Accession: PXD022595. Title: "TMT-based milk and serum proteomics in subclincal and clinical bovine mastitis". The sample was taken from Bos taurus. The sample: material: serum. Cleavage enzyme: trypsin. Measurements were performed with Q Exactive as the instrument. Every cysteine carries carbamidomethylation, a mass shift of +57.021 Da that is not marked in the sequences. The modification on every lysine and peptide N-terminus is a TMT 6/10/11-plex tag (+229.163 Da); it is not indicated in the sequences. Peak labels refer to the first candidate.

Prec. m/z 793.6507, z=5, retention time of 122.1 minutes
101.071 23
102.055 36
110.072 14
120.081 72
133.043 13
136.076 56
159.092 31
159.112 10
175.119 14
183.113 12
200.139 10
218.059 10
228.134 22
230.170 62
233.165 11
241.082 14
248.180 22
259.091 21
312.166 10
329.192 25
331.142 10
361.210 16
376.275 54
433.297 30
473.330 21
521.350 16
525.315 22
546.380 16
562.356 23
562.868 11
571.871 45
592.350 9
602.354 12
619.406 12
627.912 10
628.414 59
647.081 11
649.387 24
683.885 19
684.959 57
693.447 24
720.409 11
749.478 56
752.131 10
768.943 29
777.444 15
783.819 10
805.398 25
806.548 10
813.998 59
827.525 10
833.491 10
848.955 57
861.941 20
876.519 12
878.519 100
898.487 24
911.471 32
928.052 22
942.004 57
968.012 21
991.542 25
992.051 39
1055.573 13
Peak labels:
* 101.071 = imm(Q)
* 102.055 = imm(E)
* 133.043 = imm(C(cam))
* 136.076 = imm(Y)
* 175.119 = y_1
* 200.139 = internal VQ-CO
* 218.059 = internal CG
* 228.134 = internal VQ
* 230.170 = intact tag
* 241.082 = internal EE-H2O
* 259.091 = internal EE
* 312.166 = y_3-NH3
* 329.192 = y_3
* 331.142 = internal CGL
* 361.210 = b_1
* 521.350 = b_5++
* 525.315 = y_5
* 562.868 = b_6-H2O++
* 571.871 = b_6++
* 602.354 = y_9++
* 619.406 = b_7-H2O++
* 628.414 = b_7++
* 683.885 = y_10++
* 684.959 = b_8++
* 749.478 = b_9++
* 768.943 = y_12++
* 813.998 = b_10++
* 848.955 = y_13++
* 878.519 = b_11++
* 898.487 = y_14++
* 928.052 = b_12++
* 942.004 = y_15++
* 991.542 = y_16++
* 992.051 = y_16++ isotope
* 1055.573 = y_17++
Putative peptide: MPKIITILEEEVQVSVCGLYTYGKPVPGR
Certainty: 0.99
Monoisotopic mass: 3963.2186 Da
Precursor error: -0.4 ppm
Cleavages seen: 19 of 28
Protein's organism: Bos taurus
Order not fixed by the main ion series: P2-I5, G18-L19, T21-K24, P25-V26, P27-G28